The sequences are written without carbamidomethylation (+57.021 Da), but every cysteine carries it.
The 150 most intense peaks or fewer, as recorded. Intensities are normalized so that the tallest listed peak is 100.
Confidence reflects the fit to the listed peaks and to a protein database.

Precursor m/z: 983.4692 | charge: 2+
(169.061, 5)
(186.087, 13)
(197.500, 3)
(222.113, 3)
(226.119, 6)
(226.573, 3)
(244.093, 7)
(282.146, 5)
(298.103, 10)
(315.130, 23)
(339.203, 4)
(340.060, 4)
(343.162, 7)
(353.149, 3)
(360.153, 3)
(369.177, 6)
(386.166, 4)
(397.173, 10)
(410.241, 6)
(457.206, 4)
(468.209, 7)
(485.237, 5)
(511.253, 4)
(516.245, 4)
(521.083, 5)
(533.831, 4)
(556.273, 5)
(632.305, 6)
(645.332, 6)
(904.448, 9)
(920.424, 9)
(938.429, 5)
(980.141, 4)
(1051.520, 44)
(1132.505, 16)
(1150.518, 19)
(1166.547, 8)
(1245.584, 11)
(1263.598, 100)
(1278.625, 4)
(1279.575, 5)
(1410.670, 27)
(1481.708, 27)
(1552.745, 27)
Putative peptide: ANEVAAFPDFGTTGRGQDL - almost certain
Mods: none | Elemental formula: C85H128N24O30 | Theoretical neutral mass: 1964.9228 Da | Error: +0.5 ppm | Intensity explained: 73% | Bonds covered: 10 of 18 | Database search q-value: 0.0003 | Species: Caenorhabditis elegans | Measured neutral mass: 1964.924 Da | Order not fixed by the main ion series: A1-N2, G11-T13, G14-L19
Fragment annotation:
169.061	b2-17
186.087	b2
244.093	internal NE
298.103	b3-17
315.130	b3
343.162	internal NEV
397.173	b4-17
468.209	b5-17
485.237	b5
556.273	b6
632.305	y12(2+)
645.332	y6
904.448	y9
1051.520	y10
1166.547	y11
1245.584	y12-18
1263.598	y12
1410.670	y13
1481.708	y14
1552.745	y15

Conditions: The sample originates from Caenorhabditis elegans. The sample: strain: syp-4::ha(ie29); gfp::cosa-1(meIs8); genotype: HA-tagged SYP-4, GFP-tagged COSA-1; material: meiotic nuclei from germline; time: young adult (48 hours after L1); medium: peptone-enriched nematode growth medium with E. coli OP50; treatment: bait: anti-HA antibody (SYP-4::HA); extract: anti-HA immunoprecipitation, in-gel digestion. Peptides were produced with chymotrypsin as the protease.